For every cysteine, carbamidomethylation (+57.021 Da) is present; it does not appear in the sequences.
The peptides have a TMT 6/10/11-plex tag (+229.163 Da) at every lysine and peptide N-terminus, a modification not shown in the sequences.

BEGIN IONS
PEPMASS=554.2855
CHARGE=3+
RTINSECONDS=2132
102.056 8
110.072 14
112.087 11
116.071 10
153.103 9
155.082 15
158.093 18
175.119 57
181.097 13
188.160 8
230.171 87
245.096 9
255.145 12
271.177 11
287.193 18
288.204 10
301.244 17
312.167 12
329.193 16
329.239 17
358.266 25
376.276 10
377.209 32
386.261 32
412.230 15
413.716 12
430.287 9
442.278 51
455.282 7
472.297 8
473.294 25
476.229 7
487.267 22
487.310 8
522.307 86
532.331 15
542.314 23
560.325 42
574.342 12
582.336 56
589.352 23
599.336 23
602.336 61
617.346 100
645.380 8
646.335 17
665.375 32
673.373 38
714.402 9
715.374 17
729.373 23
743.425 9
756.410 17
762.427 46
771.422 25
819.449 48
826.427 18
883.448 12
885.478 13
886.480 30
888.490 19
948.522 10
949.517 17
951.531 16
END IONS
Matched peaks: [(112.087, "Imm-R-17"), (158.093, "y1-17"), (175.119, "y1"), (230.171, "tag ion"), (255.145, "y2-17"), (287.193, "b1"), (312.167, "y3-17"), (329.193, "y3"), (358.266, "a2"), (386.261, "b2"), (412.230, "y4-64"), (455.282, "b3-18"), (473.294, "b3"), (476.229, "y4"), (532.331, "a4"), (542.314, "b4-18"), (560.325, "b4"), (582.336, "y6-64"), (589.352, "a5"), (599.336, "b5-18"), (617.346, "b5"), (646.335, "y6"), (714.402, "b6"), (729.373, "y7-64"), (743.425, "a7"), (771.422, "b7"), (826.427, "y8-64"), (883.448, "y9-64")]
Ranking: {"GVSSGPGPM(ox)GLM(ox)GPR": "99%"}
Chemical formula: C66[13C]4H118N19[15N]O22S2
Precursor error: +4.3 ppm
Bonds covered: 11 of 14
Taxon: Mus musculus
Precursor neutral mass: 1659.835 Da

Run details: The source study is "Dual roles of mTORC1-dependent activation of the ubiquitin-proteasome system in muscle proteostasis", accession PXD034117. The origin of the sample is Mus musculus. Conditions of this sample: material: skeletal muscle. The digest was prepared with trypsin. For these measurements the instrument was Q Exactive HF.